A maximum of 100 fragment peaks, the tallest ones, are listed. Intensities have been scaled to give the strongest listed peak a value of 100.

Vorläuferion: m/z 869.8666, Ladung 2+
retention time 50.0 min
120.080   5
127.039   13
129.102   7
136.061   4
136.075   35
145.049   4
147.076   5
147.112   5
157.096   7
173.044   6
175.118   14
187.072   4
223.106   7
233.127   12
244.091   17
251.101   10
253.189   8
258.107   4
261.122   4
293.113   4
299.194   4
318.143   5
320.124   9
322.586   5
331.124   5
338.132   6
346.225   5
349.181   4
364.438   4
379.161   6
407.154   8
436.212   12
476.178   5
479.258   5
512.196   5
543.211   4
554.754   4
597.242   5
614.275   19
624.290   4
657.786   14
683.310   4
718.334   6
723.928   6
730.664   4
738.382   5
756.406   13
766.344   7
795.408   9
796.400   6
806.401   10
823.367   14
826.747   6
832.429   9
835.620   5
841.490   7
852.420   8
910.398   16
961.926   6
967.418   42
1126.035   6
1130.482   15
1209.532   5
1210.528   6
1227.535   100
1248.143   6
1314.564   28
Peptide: SSSYSPYGSGSGWSSSR
Match probability: 99%
Elemental formula: C73H103N21O29
Calculated mass: 1737.7231 Da
Bonds covered: 10 of 16
Protein: Hornerin (HRNR, Q86YZ3)
Observed mass: 1737.719 Da
Termini: one end was not made by the enzyme
Order taken from the database: S1-Y4, S11-W13
Matched peaks: 136.08 -> immonium Y, 147.08 -> a2, 175.12 -> y1, 223.11 -> int SY-CO, 233.13 -> int PY-CO, 244.09 -> b3-H2O, 251.10 -> int SY, 261.12 -> int PY, 318.14 -> int PYG, 320.12 -> int SSY-H2O, 338.13 -> int SSY, 349.18 -> y3, 407.15 -> b4-H2O, 436.21 -> y4, 512.20 -> b5, 614.28 -> y12++, 657.79 -> y13++, 766.34 -> y7, 823.37 -> y8, 910.40 -> y9, 967.42 -> y10, 1130.48 -> y11, 1209.53 -> y12-H2O, 1210.53 -> y12-H2O iso1, 1227.54 -> y12, 1314.56 -> y13

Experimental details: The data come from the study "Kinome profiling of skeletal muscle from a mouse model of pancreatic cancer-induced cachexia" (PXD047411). Organism: Mus musculus. Conditions of this sample: strain: C57BL/6J; material: quadriceps muscle; extract: multiplexed kinase inhibitor bead enrichment. Cleaved with trypsin. Spectra from Q Exactive HF, fragmentation method HCD.